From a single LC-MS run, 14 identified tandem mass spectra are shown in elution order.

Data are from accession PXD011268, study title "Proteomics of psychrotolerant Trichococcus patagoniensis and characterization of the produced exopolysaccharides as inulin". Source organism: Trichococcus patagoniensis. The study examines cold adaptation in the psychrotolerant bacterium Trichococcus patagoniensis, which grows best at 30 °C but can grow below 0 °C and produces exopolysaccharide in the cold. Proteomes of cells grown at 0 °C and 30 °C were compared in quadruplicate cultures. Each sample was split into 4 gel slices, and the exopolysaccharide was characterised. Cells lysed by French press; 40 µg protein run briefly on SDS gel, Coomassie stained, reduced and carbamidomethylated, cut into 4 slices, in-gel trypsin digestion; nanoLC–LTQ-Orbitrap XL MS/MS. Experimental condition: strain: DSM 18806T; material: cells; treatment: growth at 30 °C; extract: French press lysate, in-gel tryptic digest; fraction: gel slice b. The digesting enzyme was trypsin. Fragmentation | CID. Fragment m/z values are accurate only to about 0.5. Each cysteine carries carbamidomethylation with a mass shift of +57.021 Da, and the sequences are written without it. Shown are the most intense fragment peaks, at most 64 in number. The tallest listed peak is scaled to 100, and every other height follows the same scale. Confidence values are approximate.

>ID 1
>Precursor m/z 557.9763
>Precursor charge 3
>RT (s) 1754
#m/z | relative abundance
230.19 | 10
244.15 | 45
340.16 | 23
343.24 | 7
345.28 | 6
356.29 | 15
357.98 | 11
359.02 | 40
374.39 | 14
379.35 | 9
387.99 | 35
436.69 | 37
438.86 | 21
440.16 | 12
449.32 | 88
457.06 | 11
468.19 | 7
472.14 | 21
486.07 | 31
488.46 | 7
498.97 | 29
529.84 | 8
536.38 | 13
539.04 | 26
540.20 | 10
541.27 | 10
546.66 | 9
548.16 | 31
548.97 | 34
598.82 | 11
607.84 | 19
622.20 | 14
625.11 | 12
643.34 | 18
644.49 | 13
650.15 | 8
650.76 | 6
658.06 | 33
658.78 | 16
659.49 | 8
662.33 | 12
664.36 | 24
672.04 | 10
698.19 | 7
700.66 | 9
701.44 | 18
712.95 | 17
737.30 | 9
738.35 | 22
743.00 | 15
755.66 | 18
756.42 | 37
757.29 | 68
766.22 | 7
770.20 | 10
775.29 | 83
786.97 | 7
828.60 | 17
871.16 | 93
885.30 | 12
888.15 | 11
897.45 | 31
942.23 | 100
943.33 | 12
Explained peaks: 345.28: y3, 436.69: b8++, 440.16: y4-H2O or y9-H2O++, 449.32: y9++, 486.07: b9++, 498.97: y10++, 607.84: b12++, 664.36: b13++, 701.44: y7, 757.29: y14++ or b7-H2O, 775.29: b7, 897.45: y9
Best hit: TGKIM(ox)EVPVGDALIGR
Assignment confidence: 99%
Formula: C72H126N20O23S
Theoretical neutral mass: 1670.9025 Da
From protein: ATP synthase subunit alpha (atpA, A0A2T5IN56)
Taxon: Trichococcus patagoniensis
Precursor neutral mass: 1670.907 Da

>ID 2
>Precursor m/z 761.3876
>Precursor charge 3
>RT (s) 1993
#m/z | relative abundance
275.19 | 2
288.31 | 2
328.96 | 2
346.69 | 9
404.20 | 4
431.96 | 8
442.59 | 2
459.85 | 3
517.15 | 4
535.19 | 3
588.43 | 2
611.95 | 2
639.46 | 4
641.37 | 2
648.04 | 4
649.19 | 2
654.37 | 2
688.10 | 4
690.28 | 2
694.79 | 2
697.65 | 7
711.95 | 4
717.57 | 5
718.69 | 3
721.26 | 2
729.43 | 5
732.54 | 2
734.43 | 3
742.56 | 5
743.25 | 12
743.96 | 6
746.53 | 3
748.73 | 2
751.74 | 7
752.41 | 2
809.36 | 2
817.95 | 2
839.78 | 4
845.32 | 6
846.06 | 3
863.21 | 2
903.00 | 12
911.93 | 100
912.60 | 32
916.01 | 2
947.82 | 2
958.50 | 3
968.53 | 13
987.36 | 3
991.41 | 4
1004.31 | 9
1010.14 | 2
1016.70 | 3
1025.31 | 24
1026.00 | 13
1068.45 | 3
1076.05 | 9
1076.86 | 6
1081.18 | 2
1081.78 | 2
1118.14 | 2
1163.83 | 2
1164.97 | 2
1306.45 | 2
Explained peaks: 346.69: b3, 404.20: y3, 517.15: y4, 817.95: b14++, 863.21: y14++, 903.00: y15-H2O++, 911.93: y15++, 968.53: y16++, 1004.31: b17++, 1025.31: y17++, 1068.45: b18++, 1076.05: y18++, 1306.45: y11
Best hit: MTNIPQYKVDESLDMIEKK
Assignment confidence: 99%
Formula: C99H164N24O33S2
Theoretical neutral mass: 2281.1334 Da
From protein: PepS aminopeptidase (C8U37_11095, A0A2T5IK37)
Taxon: Trichococcus patagoniensis
Precursor neutral mass: 2281.141 Da

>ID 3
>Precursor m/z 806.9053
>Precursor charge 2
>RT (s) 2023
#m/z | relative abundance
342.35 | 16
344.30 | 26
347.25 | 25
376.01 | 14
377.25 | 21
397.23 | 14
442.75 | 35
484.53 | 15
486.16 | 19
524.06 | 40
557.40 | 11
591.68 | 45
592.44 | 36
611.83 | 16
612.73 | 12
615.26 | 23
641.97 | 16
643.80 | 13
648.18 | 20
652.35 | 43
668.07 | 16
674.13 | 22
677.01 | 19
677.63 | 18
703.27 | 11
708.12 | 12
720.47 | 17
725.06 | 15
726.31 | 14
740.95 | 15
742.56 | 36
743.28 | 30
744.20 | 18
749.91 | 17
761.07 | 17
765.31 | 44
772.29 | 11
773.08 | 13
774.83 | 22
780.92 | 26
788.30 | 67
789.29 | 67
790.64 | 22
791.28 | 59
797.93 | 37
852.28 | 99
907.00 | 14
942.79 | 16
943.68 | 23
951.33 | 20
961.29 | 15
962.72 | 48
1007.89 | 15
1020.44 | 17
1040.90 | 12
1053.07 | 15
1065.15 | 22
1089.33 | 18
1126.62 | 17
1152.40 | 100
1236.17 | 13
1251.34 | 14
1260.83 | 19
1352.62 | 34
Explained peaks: 377.25: y3, 524.06: y4, 652.35: y5, 677.01: y12++, 743.28: b7-H2O, 761.07: b7, 765.31: y6, 797.93: precursor-H2O++, 852.28: y7, 951.33: y8, 961.29: b9, 1089.33: b10, 1152.40: y10, 1251.34: y11, 1352.62: y12
Best hit: M(ox)ITVSNVSLQFSDR
Assignment confidence: 99%
Formula: C68H113N19O24S
Theoretical neutral mass: 1611.7927 Da
From protein: ATPase subunit of ABC transporter with duplicated ATPase domains (C8U37_1239, A0A2T5IBQ4)
Taxon: Trichococcus patagoniensis
Precursor neutral mass: 1611.796 Da

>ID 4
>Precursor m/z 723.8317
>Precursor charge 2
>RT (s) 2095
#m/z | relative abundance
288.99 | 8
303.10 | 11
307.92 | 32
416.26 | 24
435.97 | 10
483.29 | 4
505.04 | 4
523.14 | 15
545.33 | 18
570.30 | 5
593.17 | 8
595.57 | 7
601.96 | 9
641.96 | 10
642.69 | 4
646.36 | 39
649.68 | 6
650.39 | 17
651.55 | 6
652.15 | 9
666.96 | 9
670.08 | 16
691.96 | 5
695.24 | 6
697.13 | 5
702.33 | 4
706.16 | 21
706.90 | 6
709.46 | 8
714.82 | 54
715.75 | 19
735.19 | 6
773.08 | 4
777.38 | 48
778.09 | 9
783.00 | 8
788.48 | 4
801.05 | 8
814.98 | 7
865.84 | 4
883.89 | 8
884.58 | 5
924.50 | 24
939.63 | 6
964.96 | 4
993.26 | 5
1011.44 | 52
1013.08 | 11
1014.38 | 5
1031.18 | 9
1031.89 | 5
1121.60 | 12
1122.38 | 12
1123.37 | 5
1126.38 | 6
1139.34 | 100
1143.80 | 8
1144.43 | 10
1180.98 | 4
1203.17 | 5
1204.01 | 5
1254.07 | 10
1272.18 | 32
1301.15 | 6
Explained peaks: 303.10: y2, 307.92: b2, 416.26: y3, 435.97: b3, 505.04: b4-H2O, 523.14: b4, 545.33: y4, 570.30: y9++, 646.36: y5, 650.39: y10++, 652.15: b5-H2O, 670.08: b5, 714.82: precursor-H2O++, 777.38: y6, 801.05: b6, 924.50: y7, 1011.44: y8, 1014.38: b8-NH3, 1031.18: b8, 1126.38: b9-H2O, 1139.34: y9, 1144.43: b9
Best hit: FCQSFMTELQR
Assignment confidence: 99%
Formula: C62H95N17O19S2
Theoretical neutral mass: 1445.6432 Da
From protein: Glutamate dehydrogenase (C8U37_101216, A0A2T5IRC4)
Taxon: Trichococcus patagoniensis
Precursor neutral mass: 1445.649 Da

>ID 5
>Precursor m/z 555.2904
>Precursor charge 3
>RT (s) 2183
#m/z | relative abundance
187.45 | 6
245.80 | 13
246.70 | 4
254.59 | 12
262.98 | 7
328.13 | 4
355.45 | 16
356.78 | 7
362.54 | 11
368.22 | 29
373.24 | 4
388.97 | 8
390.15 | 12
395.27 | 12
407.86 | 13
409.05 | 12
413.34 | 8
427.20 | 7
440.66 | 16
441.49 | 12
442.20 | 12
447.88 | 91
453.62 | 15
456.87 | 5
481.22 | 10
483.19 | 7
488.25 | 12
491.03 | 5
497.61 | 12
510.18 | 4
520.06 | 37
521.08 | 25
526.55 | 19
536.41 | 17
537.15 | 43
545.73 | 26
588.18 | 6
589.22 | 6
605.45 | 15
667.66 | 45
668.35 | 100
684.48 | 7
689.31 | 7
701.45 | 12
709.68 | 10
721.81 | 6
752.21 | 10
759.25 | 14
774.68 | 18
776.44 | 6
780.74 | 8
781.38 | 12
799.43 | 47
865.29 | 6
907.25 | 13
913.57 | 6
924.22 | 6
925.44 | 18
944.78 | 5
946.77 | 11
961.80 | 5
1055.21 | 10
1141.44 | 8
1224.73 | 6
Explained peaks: 447.88: y7-H2O++, 456.87: y7++, 491.03: b10++, 545.73: b11-H2O++, 684.48: y5, 709.68: b13++, 752.21: b8, 759.25: b14++, 781.38: y6-H2O, 799.43: y6, 865.29: b9
Best hit: ASHASANLIDQYFVK
Assignment confidence: 90%
Formula: C75H114N20O23
Theoretical neutral mass: 1662.8366 Da
From protein: DEAD-box ATP-dependent RNA helicase CshA (cshA, A0A2T5IF61)
Taxon: Trichococcus patagoniensis
Precursor neutral mass: 1662.849 Da

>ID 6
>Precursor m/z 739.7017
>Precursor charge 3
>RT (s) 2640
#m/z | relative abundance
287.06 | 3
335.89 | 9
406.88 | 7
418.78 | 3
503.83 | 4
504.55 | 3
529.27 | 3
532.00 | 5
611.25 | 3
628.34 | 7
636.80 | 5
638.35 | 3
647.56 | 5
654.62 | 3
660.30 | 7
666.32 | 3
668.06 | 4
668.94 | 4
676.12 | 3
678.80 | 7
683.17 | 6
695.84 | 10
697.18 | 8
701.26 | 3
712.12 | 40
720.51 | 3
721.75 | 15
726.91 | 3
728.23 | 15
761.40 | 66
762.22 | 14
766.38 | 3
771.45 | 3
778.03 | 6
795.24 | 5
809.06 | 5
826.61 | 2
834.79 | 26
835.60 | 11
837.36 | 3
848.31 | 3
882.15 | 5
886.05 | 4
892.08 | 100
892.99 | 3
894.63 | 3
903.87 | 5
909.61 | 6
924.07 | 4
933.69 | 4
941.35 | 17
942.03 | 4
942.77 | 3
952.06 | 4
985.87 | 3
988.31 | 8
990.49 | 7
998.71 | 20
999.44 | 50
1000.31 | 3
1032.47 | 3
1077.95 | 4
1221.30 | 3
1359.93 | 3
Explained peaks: 335.89: b3, 529.27: y4, 532.00: b5-NH3, 611.25: y10++, 695.84: b6, 712.12: y12++, 761.40: y13++, 795.24: b7, 834.79: y14++, 882.15: b8, 892.08: y15++, 941.35: y16++, 999.44: y17++
Best hit: GYDVNFVSNFTDVDDKIIR
Assignment confidence: 99%
Formula: C99H149N25O33
Theoretical neutral mass: 2216.0750 Da
From protein: Cysteine--tRNA ligase (cysS, A0A2T5IJH0)
Taxon: Trichococcus patagoniensis
Precursor neutral mass: 2216.083 Da

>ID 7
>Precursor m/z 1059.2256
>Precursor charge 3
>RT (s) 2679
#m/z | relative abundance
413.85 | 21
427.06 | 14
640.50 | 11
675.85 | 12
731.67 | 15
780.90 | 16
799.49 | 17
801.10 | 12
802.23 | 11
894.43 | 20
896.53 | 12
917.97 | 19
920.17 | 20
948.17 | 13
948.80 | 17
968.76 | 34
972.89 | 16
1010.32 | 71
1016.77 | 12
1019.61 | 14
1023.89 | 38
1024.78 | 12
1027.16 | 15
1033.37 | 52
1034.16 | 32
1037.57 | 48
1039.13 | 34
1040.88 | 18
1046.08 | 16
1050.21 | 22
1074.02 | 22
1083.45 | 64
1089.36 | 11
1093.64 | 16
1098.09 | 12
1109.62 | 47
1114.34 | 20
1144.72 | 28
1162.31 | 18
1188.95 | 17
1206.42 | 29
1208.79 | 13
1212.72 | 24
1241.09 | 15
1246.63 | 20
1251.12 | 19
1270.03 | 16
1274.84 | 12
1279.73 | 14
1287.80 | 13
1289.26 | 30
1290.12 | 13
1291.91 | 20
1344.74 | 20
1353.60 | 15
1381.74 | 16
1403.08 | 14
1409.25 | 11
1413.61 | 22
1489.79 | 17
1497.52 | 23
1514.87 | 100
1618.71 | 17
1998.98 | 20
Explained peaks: 640.50: y12++, 799.49: y7, 801.10: b14-H2O++, 896.53: y8-NH3, 948.80: b16++, 968.76: b17-H2O++, 1010.32: y9, 1039.13: y18++, 1083.45: b19++, 1109.62: y10, 1188.95: b21++, 1279.73: y12, 1289.26: y22++, 1344.74: b24++, 1403.08: y24++, 1514.87: b27++, 1618.71: b14
Best hit: VSALLDKEEIEYDIYDGIVPNPTIQNVK
Assignment confidence: 90%
Formula: C143H227N33O48
Theoretical neutral mass: 3174.6336 Da
From protein: Lactaldehyde reductase (C8U37_110110, A0A2T5IK45)
Taxon: Trichococcus patagoniensis
Precursor neutral mass: 3174.655 Da

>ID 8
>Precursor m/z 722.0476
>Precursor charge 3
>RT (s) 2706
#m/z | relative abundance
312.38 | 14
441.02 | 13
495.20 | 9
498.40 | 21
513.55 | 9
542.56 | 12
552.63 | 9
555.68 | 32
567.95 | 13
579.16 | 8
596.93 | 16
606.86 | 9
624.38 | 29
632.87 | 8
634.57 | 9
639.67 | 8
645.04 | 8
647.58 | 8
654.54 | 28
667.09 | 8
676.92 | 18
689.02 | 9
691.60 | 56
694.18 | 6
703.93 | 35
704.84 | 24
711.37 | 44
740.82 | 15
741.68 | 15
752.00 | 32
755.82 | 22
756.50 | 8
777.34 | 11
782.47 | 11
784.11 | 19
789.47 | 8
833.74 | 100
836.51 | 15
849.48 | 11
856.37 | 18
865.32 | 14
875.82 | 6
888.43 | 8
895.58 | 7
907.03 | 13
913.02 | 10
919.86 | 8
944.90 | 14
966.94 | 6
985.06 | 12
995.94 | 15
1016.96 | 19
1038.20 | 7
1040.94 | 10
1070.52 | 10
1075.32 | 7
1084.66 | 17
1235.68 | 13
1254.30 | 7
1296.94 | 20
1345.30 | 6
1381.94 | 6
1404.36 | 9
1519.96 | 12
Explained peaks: 498.40: y4, 567.95: y12-H2O++, 606.86: b10++, 654.54: y6, 691.60: b12++, 711.37: y7, 755.82: b14++, 782.47: y8, 833.74: b16++, 849.48: b7, 995.94: b19++, 1038.20: y19-H2O++
Best hit: ANKCDFLYEAAVAGGVPILR
Assignment confidence: 90%
Formula: C97H154N26O28S
Theoretical neutral mass: 2163.1147 Da
From protein: Homoserine dehydrogenase (C8U37_10196, A0A2T5IR10)
Taxon: Trichococcus patagoniensis
Precursor neutral mass: 2163.121 Da

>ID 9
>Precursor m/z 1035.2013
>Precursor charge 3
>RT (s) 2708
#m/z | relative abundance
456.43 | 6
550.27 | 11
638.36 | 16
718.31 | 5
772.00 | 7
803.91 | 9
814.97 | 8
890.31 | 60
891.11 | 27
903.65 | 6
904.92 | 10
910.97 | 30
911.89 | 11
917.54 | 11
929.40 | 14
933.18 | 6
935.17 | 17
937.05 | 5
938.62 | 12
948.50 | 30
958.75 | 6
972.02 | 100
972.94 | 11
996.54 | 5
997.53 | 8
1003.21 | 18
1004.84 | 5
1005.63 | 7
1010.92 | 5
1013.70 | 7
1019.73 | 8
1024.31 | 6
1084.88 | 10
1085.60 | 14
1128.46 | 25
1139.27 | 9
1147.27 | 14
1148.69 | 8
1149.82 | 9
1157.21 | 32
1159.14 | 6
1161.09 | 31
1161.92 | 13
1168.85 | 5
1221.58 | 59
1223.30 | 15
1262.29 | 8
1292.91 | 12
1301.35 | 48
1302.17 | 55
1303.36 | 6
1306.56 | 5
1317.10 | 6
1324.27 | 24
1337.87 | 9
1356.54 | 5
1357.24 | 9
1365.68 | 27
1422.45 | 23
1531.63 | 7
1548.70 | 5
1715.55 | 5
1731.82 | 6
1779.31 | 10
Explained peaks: 638.36: y13++, 890.31: y17++, 910.97: y25+++, 935.17: b8, 948.50: y26+++, 972.02: y18++, 997.53: y27+++, 1084.88: y20++, 1128.46: y21++, 1147.27: y12, 1157.21: y22++, 1221.58: y23++, 1301.35: y24++ or b23++, 1306.56: b11-H2O, 1324.27: b11, 1356.54: y25-H2O++, 1365.68: y25++, 1422.45: y26++, 1715.55: b14
Best hit: IFIQCEGSLIYPMYIKPANMGSSVGISK
Assignment confidence: 90%
Formula: C140H223N33O40S3
Theoretical neutral mass: 3102.5592 Da
From protein: D-alanine--D-alanine ligase (ddl, A0A2T5IF54)
Taxon: Trichococcus patagoniensis
Precursor neutral mass: 3102.582 Da

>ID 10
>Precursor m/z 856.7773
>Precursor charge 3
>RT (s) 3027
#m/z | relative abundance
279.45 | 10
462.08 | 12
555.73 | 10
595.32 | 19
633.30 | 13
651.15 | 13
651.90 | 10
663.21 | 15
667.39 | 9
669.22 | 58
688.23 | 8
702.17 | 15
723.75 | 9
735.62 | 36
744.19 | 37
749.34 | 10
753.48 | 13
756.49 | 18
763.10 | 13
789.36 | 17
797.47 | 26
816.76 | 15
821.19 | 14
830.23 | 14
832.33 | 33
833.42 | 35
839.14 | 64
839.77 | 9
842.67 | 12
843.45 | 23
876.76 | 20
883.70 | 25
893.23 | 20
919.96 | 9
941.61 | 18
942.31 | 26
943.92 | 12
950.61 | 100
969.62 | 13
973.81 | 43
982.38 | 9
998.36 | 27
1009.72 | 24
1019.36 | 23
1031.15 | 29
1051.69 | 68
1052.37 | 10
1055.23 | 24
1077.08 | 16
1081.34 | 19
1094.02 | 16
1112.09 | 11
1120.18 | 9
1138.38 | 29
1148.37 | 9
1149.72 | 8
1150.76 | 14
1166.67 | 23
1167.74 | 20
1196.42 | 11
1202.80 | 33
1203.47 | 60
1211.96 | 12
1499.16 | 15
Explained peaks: 651.15: b13++ or b7-H2O, 669.22: b7, 702.17: b14++, 744.19: y13++, 749.34: b8-NH3, 950.61: y17++, 982.38: b10, 1052.37: y9, 1081.34: b11 or b21++, 1138.38: b12 or b22++, 1148.37: y10-H2O, 1166.67: y10, 1167.74: y10 iso1, 1202.80: b23-H2O++
Best hit: GATVINIPDTVGYTNPTEFGNLFK
Assignment confidence: 90%
Formula: C117H178N28O37
Theoretical neutral mass: 2567.2908 Da
From protein: 2-isopropylmalate synthase (leuA, A0A2T5IAV5)
Taxon: Trichococcus patagoniensis
Precursor neutral mass: 2567.310 Da

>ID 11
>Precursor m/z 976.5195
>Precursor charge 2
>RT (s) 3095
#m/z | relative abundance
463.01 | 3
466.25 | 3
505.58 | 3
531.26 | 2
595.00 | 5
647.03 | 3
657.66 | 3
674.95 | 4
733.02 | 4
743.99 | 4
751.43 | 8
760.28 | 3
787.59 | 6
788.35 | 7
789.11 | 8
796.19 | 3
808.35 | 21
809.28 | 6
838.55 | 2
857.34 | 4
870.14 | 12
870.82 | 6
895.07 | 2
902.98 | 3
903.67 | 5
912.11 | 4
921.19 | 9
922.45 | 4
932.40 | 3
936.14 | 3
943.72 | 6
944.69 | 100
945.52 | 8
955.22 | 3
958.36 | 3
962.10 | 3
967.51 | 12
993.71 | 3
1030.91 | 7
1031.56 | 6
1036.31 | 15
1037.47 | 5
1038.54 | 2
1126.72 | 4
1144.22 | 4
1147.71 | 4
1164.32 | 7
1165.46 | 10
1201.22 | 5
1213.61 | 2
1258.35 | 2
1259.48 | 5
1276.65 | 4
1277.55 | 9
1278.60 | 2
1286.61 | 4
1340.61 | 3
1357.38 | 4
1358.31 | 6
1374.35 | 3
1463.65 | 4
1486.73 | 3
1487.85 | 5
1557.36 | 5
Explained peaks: 466.25: y4, 751.43: y7, 760.28: a6, 788.35: b6, 808.35: y8, 809.28: y8 iso1, 870.14: y15++, 921.19: y9, 967.51: precursor-H2O++, 1031.56: b8, 1036.31: y10, 1037.47: y10 iso1, 1259.48: y12-H2O, 1277.55: y12, 1278.60: y12 iso1, 1340.61: b12-NH3, 1463.65: y13, 1486.73: b13
Best hit: LVFEWLKDLGGVEAM(ox)TK
Assignment confidence: 99%
Formula: C90H142N20O26S
Theoretical neutral mass: 1951.0125 Da
From protein: Phosphoserine aminotransferase (serC, A0A2T5IN74)
Taxon: Trichococcus patagoniensis
Precursor neutral mass: 1951.024 Da

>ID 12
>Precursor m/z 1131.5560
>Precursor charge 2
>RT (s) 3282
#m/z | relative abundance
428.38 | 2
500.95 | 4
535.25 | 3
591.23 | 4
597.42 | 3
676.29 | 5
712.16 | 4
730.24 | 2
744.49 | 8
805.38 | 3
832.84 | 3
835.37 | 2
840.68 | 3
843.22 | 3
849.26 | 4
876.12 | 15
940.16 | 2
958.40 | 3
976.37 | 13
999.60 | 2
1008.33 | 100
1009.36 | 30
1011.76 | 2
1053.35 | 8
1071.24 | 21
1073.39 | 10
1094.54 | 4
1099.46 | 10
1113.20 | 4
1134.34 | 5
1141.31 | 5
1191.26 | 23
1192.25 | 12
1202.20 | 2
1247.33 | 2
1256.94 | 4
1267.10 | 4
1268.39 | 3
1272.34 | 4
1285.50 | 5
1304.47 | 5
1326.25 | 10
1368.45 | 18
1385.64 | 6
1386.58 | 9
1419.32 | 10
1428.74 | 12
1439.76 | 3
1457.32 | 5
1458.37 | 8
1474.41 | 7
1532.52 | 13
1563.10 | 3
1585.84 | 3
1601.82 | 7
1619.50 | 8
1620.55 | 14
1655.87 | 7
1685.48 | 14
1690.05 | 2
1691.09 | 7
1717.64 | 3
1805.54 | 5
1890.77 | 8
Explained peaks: 676.29: y6, 712.16: b7-H2O, 730.24: b7, 843.22: b8, 876.12: y8, 940.16: b9-H2O, 958.40: b9, 1008.33: y18++, 1053.35: b10-H2O, 1071.24: b10, 1191.26: y10, 1192.25: y10 iso1, 1304.47: y11, 1368.45: b12-H2O, 1386.58: b12, 1419.32: y12, 1457.32: b13, 1532.52: y13, 1619.50: y14, 1685.48: b15, 1805.54: y16
Best hit: FVPLDASLDIWEAEVM(ox)GEPK
Assignment confidence: 99%
Formula: C103H156N22O33S
Theoretical neutral mass: 2261.0926 Da
From protein: Glycosyltransferase involved in cell wall biosynthesis (C8U37_102146, A0A2T5IQE9)
Taxon: Trichococcus patagoniensis
Precursor neutral mass: 2261.097 Da

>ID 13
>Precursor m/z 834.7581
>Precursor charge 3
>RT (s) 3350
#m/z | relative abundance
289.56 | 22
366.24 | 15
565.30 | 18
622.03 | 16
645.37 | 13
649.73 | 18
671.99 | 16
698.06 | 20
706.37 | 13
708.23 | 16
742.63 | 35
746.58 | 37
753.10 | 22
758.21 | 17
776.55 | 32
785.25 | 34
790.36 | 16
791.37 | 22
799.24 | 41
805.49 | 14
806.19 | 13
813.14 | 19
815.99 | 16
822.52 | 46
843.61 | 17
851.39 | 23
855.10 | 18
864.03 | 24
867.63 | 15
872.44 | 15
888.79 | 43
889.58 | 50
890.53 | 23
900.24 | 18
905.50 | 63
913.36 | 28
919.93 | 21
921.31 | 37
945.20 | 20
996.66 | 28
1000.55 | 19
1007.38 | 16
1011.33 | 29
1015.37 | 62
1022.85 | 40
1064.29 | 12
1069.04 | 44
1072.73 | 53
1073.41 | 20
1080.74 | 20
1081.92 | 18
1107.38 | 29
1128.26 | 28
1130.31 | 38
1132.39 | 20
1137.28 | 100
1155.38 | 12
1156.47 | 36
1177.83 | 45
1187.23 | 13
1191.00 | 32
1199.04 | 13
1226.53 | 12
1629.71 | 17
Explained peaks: 565.30: b10++, 622.03: b11++ or y11-H2O++, 776.55: y7, 799.24: b14++, 806.19: y21+++, 855.10: b15-H2O++, 864.03: b15++, 905.50: y8, 921.31: b16++, 1000.55: y9-H2O or a9, 1007.38: b18++, 1132.39: y10
Best hit: SNEVKEIIDTLQNLEDGNSDLR
Assignment confidence: 90%
Formula: C103H172N30O42
Theoretical neutral mass: 2501.2245 Da
From protein: P-loop uncharacterized protein DUF2791 (C8U37_1193, A0A2T5IDS5)
Taxon: Trichococcus patagoniensis
Precursor neutral mass: 2501.252 Da

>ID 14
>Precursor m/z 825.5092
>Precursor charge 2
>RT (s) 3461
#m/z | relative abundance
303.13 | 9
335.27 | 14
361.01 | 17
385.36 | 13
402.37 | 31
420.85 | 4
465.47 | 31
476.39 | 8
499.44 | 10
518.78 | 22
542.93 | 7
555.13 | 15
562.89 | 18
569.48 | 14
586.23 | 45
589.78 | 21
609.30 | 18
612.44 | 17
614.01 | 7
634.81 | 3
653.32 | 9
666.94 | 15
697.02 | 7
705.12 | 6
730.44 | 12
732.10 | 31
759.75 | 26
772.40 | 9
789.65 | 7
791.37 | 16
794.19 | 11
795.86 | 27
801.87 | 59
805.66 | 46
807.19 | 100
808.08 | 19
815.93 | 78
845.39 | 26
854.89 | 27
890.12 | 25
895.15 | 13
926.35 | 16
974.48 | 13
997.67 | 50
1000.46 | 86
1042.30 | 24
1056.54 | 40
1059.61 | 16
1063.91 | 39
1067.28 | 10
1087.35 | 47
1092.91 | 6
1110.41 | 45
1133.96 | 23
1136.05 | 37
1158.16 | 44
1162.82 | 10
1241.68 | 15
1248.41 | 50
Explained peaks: 303.13: y2, 402.37: y3, 586.23: y5
Best hit: IVNALQILAQALVQR
Assignment confidence: 85%
Formula: C74H132N22O20
Theoretical neutral mass: 1648.9988 Da
From protein: RNA-binding protein KhpB (khpB, A0A2T5IIM1)
Taxon: Trichococcus patagoniensis
Precursor neutral mass: 1649.004 Da